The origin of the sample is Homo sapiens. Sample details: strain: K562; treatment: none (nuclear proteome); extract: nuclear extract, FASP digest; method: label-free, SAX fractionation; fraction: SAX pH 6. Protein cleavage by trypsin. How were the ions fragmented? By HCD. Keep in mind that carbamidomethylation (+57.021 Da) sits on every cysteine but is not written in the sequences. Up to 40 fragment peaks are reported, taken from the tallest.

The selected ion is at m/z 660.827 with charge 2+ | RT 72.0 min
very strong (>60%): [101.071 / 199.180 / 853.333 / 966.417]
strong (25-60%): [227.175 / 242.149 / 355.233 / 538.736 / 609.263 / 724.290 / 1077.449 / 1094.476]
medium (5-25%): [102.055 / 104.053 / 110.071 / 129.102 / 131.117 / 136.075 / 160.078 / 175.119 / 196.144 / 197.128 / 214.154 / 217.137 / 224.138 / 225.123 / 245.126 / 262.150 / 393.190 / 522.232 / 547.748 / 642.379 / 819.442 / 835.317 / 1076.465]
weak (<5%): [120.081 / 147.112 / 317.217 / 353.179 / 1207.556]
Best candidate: ILQIEDSEMSR - 99%
Mods: none | Calculated mass: 1319.6391 Da | Intensity explained: 86% | Neutral mass: 1319.639 Da | Stretches of unproven order: none
Explained peaks: {"immonium Q": 101.071, "immonium E": 102.055, "immonium M": 104.053, "y1": 175.119, "a2": 199.180, "int(LQ-28)": 214.154, "b2": 227.175, "int(LQ)": 242.149, "y2-17": 245.126, "y2": 262.150, "b3": 355.233, "y3": 393.190, "y4": 522.232, "y9-18(2+)": 538.736, "y5": 609.263, "y6": 724.290, "y7-18": 835.317, "y7": 853.333, "y8": 966.417, "y9-18": 1076.465, "y9-17": 1077.449, "y9": 1094.476, "y10": 1207.556}